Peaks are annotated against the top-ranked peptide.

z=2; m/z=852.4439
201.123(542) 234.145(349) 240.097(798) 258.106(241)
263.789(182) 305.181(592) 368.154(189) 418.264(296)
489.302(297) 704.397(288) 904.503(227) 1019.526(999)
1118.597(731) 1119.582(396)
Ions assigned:
201.123,b(2)
234.145,y(2)
240.097,internal EQ-18
258.106,internal EQ
305.181,y(3)
418.264,y(4)
489.302,y(5)
704.397,y(7)
904.503,y(9)
1019.526,y(10)
1118.597,y(11)
Likeliest peptide: SLEQQVDSLSQAIASK, confident
Elemental formula: C71H122N20O28
Theoretical neutral mass: 1702.8737 Da
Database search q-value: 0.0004
Protein match: ATP synthase subunit b' (atpF2, B1XHZ1)
Precursor neutral mass: 1702.873 Da

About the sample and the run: Species listed for the study: Synechococcus sp. and Picosynechococcus sp. PCC 7002. Conditions of this sample: strain: PCC 7002; material: cells; medium: A+ medium, 37 °C, continuous light; treatment: biotin-phenol 2.5 mM 30 min then H2O2 10 mM 1 min (APEX2 labelling); extract: streptavidin enrichment of biotinylated proteins, on-bead trypsin digest. Digestion was done with trypsin. Data were collected on Q Exactive HF-X. Fragment peaks have been charge-reduced to 1+ wherever their charge could be determined.